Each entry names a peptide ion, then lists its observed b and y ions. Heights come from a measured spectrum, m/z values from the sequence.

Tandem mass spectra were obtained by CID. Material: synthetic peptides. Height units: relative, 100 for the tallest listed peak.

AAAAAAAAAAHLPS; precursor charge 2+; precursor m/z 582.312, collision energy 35
203.103 28 y2
285.156 2 b4
316.187 21 y3
356.193 5 b5
424.722 6 b11^2
427.230 9 b6
453.246 18 y4
481.264 6 b12^2
498.267 12 b7
511.275 1 y12^2
524.283 16 y5
529.791 19 b13^2
569.304 13 b8
595.320 14 y6
640.341 18 b9
666.357 13 y7
711.378 18 b10
737.394 11 y8
808.431 9 y9
848.437 42 b11
879.468 4 y10
950.505 1 y11
961.521 100 b12

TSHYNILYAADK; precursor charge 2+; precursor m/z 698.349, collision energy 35
262.140 2 y2
326.146 5 b3
333.177 2 y3
404.214 5 y4
489.209 4 b4
567.277 9 y5
603.252 3 b5
604.309 100 y10^2
647.825 5 y11^2
680.361 17 y6
716.336 5 b6
793.445 6 y7
829.420 6 b7
907.488 19 y8
992.484 5 b8
1063.521 4 b9
1070.552 29 y9
1134.558 3 b10
1207.611 3 y10
1249.585 3 b11

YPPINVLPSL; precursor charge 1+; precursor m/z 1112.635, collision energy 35
429.271 1 y4
471.260 3 b4
585.303 3 b5
684.372 18 b6
797.456 100 b7
852.519 4 y8
894.508 2 b8
949.572 6 y9
981.540 7 b9

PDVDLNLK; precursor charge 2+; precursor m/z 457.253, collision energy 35
147.113 7 y1
213.087 61 b2
244.166 2 y4^2
260.197 6 y2
312.155 14 b3
374.240 10 y3
408.727 5 y7^2
427.182 31 b4
487.324 37 y4
540.266 4 b5
602.351 54 y5
654.309 9 b6
701.419 100 y6
767.393 7 b7
816.446 56 y7

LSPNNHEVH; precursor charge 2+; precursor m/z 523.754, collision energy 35
156.077 3 y1
201.123 1 b2
255.145 2 y2
384.188 1 y3
423.696 100 y7^2
446.220 1 b8^2
467.212 12 y8^2
635.290 1 y5
749.333 1 y6
792.363 2 b7
846.385 8 y7
891.432 5 b8

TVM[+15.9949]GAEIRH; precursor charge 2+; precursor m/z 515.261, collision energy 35
156.077 4 y1
201.123 7 b2
312.178 8 y2
313.174 1 y5^2
341.685 2 y6^2
348.159 4 b3
405.180 3 b4
415.203 100 y7^2
425.262 11 y3
437.726 1 b8^2
464.737 3 y8^2
476.217 3 b5
554.305 12 y4
605.260 2 b6
625.342 4 y5
682.363 28 y6
718.344 1 b7
829.398 21 y7
874.445 15 b8

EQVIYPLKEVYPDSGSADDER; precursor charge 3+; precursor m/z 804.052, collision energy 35
258.108 2 b2
304.162 13 y2
357.177 6 b3
419.188 4 y3
470.261 5 b4
524.713 72 y10^2
534.215 7 y4
550.803 2 b9^2
600.337 9 b10^2
605.253 10 y5
606.244 53 y11^2
633.324 11 b5
681.869 25 b11^2
692.285 10 y6
720.300 1 y13^2
730.377 24 b6
749.306 20 y7
784.347 5 y14^2
787.909 3 b13^2
831.425 5 b14^2
836.338 20 y8
843.461 2 b7
859.935 3 b15^2
889.416 97 y16^2
938.970 1 b17^2
951.365 12 y9
971.556 83 b8
996.483 2 b18^2
1027.489 41 y18^2
1048.418 100 y10
1053.997 5 b19^2
1077.023 37 y19^2
1100.599 3 b9
1118.518 1 b20^2
1199.667 14 b10
1211.481 14 y11
1362.730 23 b11